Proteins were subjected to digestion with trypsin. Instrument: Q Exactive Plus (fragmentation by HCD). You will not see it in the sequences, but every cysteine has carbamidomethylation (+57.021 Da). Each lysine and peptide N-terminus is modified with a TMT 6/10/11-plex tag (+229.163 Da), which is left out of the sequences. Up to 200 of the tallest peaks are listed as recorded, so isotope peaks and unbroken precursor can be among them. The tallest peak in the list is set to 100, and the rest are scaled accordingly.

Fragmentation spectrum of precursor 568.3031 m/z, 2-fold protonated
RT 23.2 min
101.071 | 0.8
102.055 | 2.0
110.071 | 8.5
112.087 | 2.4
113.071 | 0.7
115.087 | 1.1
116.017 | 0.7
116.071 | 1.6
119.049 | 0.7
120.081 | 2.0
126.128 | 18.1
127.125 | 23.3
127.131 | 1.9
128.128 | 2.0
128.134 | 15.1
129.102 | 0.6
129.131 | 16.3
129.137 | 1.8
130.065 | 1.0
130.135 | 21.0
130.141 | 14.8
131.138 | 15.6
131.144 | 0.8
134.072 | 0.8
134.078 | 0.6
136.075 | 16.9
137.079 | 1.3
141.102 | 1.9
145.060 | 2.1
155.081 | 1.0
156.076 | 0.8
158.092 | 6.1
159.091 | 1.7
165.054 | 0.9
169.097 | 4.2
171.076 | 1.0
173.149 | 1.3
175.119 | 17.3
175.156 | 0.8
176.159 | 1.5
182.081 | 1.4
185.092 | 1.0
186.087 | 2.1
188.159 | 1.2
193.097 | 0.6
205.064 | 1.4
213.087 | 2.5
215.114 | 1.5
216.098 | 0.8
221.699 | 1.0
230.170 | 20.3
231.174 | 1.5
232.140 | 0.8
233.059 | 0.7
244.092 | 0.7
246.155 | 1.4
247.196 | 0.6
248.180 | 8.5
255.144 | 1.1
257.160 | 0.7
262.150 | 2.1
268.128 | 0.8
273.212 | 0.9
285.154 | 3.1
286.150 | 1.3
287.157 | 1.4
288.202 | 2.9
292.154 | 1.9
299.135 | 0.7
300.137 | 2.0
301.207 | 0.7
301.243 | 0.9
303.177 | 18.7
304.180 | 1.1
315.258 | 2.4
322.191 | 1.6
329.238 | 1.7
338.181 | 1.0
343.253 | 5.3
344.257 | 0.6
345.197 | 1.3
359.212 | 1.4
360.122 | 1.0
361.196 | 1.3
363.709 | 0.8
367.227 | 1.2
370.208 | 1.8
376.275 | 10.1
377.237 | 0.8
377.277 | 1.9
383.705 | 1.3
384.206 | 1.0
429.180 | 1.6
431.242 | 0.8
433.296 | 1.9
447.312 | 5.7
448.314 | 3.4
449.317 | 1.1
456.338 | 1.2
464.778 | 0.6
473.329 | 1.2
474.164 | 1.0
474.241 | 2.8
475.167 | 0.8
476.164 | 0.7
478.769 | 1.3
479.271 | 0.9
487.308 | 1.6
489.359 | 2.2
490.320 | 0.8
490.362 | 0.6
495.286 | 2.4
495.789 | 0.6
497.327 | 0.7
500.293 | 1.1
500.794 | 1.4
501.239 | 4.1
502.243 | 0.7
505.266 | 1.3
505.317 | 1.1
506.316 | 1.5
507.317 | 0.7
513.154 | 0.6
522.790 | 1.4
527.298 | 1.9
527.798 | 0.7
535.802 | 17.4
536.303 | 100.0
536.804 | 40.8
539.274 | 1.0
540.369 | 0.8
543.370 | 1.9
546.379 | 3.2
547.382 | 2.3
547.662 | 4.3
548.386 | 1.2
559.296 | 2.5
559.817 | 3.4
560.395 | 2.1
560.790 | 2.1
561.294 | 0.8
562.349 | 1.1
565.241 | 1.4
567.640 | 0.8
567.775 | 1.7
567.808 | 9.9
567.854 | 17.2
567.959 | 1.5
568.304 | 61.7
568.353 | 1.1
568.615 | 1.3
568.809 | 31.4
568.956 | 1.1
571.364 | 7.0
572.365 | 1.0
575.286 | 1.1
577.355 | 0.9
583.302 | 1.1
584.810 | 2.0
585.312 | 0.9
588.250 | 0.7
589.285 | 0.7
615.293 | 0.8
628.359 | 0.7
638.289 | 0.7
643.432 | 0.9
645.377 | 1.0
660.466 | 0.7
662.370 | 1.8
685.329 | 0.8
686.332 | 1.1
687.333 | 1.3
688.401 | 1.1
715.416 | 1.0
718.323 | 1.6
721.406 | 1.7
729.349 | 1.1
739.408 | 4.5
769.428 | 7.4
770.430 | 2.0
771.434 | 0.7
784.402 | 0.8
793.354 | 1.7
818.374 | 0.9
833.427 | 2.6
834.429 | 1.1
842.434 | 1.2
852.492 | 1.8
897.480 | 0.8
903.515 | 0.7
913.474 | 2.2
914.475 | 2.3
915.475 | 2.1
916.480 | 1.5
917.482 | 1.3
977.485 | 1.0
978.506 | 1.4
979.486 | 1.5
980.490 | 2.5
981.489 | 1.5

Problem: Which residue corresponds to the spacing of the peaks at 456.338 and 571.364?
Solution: The residue mass of aspartate (D) is 115.027, which matches the gap of 115.026.

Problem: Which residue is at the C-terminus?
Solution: R, that is, arginine.

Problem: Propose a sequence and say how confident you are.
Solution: LLDM[+15.9949]DAGR - 98%

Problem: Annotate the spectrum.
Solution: y1 +R = 175.12, y2 +G = 232.14, y3 +A = 303.18, y5 +M[+15.9949]D = 565.24, y7 +LD = 793.35, b1 +L = 343.25, b2 +L = 456.34, b3 +D = 571.36, b5 +M[+15.9949]D = 833.43, y1-NH3 = 158.09, y2-NH3 = 215.11, y3-NH3 = 286.15, y5-CH4SO = 501.24, y7-CH4SO = 729.35, b5-CH4SO = 769.43, b7-CH4SO = 897.48, a1 = 315.26, a3 = 543.37, precursor-CH4SO++ = 536.30, precursor-H2O++ = 559.30, precursor++ = 568.30, imm. R-NH3 = 112.09, whole tag = 230.17, reporter ion = 126.13, reporter ion = 127.13, reporter ion = 127.13, reporter ion = 128.13, reporter ion = 128.13, reporter ion = 129.13, reporter ion = 129.14, reporter ion = 130.14, reporter ion = 130.14, reporter ion = 131.14, reporter ion = 131.14, whole tag 13C = 231.17, y3 13C = 304.18, b1 13C = 344.26, y5-CH4SO 13C = 502.24, precursor-CH4SO++ 13C = 536.80, precursor++ 13C = 568.81, b3 13C = 572.37, b5-CH4SO 13C = 770.43, b5-CH4SO 13C2 = 771.43, b5 13C = 834.43

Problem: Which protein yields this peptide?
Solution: Extracellular solute-binding protein (DQK91_08015, A0A6P1ZH74), residues 187 to 194; it is shared, with other genes numbering 1.

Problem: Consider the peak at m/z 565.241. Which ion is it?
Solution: m/z 565.241: y5, the last 5 residues (MDAGR), charge 1+.